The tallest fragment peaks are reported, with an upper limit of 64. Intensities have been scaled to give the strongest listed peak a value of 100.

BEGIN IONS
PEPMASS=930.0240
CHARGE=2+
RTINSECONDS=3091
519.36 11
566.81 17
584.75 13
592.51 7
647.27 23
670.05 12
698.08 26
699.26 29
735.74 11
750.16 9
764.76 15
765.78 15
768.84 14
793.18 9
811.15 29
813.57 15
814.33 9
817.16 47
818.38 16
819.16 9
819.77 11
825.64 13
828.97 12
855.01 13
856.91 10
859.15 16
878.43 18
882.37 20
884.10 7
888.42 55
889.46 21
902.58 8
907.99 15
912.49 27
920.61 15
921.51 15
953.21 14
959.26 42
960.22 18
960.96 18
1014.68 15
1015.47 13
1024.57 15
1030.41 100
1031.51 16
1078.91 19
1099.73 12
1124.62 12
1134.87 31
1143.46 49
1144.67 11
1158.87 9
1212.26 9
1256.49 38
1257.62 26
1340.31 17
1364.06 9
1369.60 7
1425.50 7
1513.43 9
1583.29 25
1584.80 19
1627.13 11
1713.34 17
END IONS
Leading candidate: TMVGTLLLAAAGLKNEEK 99%
Mods: none
Chemical formula: C81H143N21O26S
Calculated mass: 1858.0234 Da
Precursor mass error: +5.4 ppm
Explained intensity: 42%
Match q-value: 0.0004
Source protein: 33 kDa chaperonin (hslO, A0A2T5IPB4)
Residues: 46-63
Organism: Trichococcus patagoniensis
Precursor neutral mass: 1858.033 Da
Matched peaks: 647.27 y5; 735.74 y14^2; 817.16 y7; 856.91 b17^2; 882.37 b9-18; 888.42 y8; 889.46 y8 M+1; 959.26 y9; 960.22 y9 M+1; 1024.57 b11-18; 1030.41 y10; 1031.51 y10 M+1; 1143.46 y11; 1256.49 y12; 1257.62 y12 M+1; 1369.60 y13

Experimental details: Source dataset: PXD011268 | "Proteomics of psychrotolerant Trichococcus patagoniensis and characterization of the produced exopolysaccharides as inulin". Sample organism: Trichococcus patagoniensis. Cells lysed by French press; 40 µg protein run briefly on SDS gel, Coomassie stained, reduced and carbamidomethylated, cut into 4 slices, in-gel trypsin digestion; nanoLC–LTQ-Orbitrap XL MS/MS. Experimental condition: strain: DSM 18806T; material: cells; treatment: growth at 30 °C; extract: French press lysate, in-gel tryptic digest; fraction: gel slice c. enzyme=trypsin. Fragmentation: CID. Expect fragment mass errors of up to 0.5 m/z.